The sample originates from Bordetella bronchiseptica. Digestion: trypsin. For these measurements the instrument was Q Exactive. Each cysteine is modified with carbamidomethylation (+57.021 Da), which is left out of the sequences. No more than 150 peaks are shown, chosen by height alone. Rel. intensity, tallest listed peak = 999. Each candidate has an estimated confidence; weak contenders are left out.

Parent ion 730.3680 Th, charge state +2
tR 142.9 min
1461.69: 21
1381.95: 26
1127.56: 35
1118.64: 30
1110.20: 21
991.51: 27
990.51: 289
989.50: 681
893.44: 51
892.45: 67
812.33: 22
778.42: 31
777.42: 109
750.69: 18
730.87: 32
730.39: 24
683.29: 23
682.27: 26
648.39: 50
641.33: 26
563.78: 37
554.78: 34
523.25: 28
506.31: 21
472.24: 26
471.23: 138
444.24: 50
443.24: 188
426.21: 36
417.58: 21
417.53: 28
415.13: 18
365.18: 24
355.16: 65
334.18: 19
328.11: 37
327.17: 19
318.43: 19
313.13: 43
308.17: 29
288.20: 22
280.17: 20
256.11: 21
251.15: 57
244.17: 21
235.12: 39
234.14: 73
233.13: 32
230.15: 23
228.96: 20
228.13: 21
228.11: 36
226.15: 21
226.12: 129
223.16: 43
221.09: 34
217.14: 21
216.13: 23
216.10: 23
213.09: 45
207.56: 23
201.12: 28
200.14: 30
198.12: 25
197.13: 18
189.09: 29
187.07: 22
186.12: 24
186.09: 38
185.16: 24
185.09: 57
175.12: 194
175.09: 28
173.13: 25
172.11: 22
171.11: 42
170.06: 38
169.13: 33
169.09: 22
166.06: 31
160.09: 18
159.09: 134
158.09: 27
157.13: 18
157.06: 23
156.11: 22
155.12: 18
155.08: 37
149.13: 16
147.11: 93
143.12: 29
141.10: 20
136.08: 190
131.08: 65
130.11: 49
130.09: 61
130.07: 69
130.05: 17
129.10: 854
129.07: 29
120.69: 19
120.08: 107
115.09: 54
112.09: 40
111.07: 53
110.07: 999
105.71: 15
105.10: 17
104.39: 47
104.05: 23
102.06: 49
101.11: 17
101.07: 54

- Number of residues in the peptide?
  Residues: 13.

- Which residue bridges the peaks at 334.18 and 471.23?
  The residue matching the gap of 137.05 is histidine (H), residue mass 137.06.

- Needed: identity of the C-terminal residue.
  Arginine [R].

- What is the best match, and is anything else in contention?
  1. YGLHPDEAAAFIR (prob. 99%)

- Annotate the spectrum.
  y1+ = 175.12; y2+ = 288.20; y4+ = 506.31; y6+ = 648.39; y7+ = 777.42; y8+ = 892.45; y9+ = 989.50; y10++ = 563.78; b2+ = 221.09; b3+ = 334.18; b4+ = 471.23; y1-NH3+ = 158.09; y10-H2O++ = 554.78; a4+ = 443.24; internal-GL-CO = 143.12; internal-GL = 171.11; internal-PD-CO = 185.09; internal-PD = 213.09; internal-LH-CO = 223.16; internal-HP = 235.12; internal-LH = 251.15; internal-GLH = 308.17; imm(E) = 102.06; imm(H) = 110.07; imm(R-NH3) = 112.09; imm(F) = 120.08; imm(Y) = 136.08; imm(H) isotope = 111.07; b4+ isotope = 472.24; y7+ isotope = 778.42; y8+ isotope = 893.44; y9+ isotope = 990.51; y9+ 2nd isotope = 991.51

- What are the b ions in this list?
  b2, b3 and b4.